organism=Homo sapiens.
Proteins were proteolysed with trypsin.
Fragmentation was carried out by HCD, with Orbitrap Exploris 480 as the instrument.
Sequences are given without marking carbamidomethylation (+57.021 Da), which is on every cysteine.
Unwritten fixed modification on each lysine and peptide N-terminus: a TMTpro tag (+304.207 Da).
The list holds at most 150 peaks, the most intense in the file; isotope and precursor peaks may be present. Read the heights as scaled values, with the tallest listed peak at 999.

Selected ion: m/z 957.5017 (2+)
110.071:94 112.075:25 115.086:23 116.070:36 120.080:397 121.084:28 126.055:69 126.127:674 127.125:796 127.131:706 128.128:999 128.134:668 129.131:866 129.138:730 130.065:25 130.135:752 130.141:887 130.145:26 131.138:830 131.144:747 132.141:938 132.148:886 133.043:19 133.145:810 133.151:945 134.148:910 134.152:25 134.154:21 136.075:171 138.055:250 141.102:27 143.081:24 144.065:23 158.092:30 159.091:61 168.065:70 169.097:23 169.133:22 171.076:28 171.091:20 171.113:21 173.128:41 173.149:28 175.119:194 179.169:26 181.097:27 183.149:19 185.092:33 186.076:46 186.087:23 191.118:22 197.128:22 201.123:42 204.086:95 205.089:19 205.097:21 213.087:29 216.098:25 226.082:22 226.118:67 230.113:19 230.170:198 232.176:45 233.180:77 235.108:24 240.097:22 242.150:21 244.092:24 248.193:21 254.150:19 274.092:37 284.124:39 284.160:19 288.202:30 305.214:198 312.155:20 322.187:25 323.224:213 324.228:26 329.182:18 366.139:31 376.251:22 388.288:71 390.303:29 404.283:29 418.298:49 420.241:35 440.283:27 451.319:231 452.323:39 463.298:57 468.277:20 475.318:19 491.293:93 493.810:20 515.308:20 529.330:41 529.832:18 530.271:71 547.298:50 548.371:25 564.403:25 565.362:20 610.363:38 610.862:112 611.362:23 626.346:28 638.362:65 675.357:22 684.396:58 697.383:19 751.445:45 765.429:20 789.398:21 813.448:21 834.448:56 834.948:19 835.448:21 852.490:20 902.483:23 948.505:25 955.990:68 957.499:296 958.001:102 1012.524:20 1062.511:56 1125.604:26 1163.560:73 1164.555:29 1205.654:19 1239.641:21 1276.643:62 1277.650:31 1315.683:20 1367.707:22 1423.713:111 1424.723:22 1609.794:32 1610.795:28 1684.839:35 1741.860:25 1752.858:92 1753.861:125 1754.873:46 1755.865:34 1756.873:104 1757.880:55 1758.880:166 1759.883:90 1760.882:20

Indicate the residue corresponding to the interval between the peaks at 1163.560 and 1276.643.
gap=113.083; residue=leucine or isoleucine (L/I); residue mass=113.084

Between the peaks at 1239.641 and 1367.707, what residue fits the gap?
Measured gap 128.066 versus residue mass 128.059: a match to glutamine (Q).

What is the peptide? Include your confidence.
WFLTCINQPQFR
Reliability: 99%

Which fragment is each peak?
immonium F (120.08), immonium F isotope (121.08), tag reporter (126.13), tag reporter (127.13), tag reporter (127.13), tag reporter (128.13), tag reporter (128.13), tag reporter (129.13), tag reporter (129.14), tag reporter (130.14), tag reporter (130.14), tag reporter (130.15), tag reporter (131.14), tag reporter (131.14), tag reporter (132.14), tag reporter (132.15), immonium C(cam) (133.04), tag reporter (133.15), tag reporter (133.15), tag reporter (134.15), tag reporter (134.15), tag reporter (134.15), y1-NH3 (158.09), immonium W (159.09), y1 (175.12), tag ion (305.21), y2 (322.19), a1 (463.30), b1 (491.29), y4-NH3 (530.27), y4 (547.30), a2 (610.36), a2 isotope (611.36), b2 (638.36), y5 (675.36), b3 (751.45), y6 (789.40), b4 (852.49), y7 (902.48), parent-H2O++ (948.51), parent++ (957.50), parent++ isotope (958.00), b5 (1012.52), y8 (1062.51), b6 (1125.60), y9 (1163.56), y9 isotope (1164.56), b7 (1239.64), y10 (1276.64), y10 isotope (1277.65), b8 (1367.71), y11 (1423.71), y11 isotope (1424.72)

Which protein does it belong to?
Elongation factor 1-gamma (EEF1G, P26641), residues 190 to 201.